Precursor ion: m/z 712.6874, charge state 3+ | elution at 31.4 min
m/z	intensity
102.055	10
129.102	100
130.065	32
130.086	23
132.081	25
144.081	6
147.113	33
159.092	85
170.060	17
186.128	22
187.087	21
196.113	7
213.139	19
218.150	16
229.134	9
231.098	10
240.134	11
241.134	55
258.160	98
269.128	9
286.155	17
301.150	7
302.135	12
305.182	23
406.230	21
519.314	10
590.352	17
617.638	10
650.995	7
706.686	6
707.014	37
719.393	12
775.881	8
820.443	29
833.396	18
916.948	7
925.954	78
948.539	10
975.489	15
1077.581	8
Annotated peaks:
| m/z | ion |
|---|---|
| 147.113 | y1 +K |
| 218.150 | y2 +A |
| 305.182 | y3 +S |
| 406.230 | y4 +T |
| 519.314 | y5 +L |
| 590.352 | y6 +A |
| 719.393 | y7 +E |
| 820.443 | y8 +T |
| 948.539 | y9 +K |
| 1077.581 | y10 +E |
| 775.881 | y14^2 |
| 833.396 | y15^2 +D |
| 925.954 | y17^2 +GK |
| 617.638 | y17^3 |
| 975.489 | y18^2 +V |
| 286.155 | b2 +WV |
| 129.102 | y1-H2O |
| 130.086 | y1-NH3 |
| 916.948 | y17-H2O^2 |
| 258.160 | a2 |
| 706.686 | precursor-H2O^3 |
| 707.014 | precursor-NH3^3 |
| 231.098 | int(TE) |
| 301.150 | int(GKD) |
| 302.135 | int(TEA) |
| 102.055 | Imm-E |
| 159.092 | Imm-W |
Best match: WVGKDSQEEEKTEALTSAK
Match confidence: very high
Competing matches: none found
Chemical formula: C91H146N24O35; Calculated mass: 2135.0382 Da; Precursor error: +1.0 ppm; Matched intensity: 75%; Backbone bonds with an ion: 14 of 18; Observed mass: 2135.040 Da; Order taken from the database: G3-K4, S6-E9

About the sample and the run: Sampled organism(s): Homo sapiens. Sample details: material: plasma; extract: strong anion exchange eluate, 0.8 M NaCl, chondroitinase ABC; method: Q Exactive, HCD. Fragmentation technique: HCD.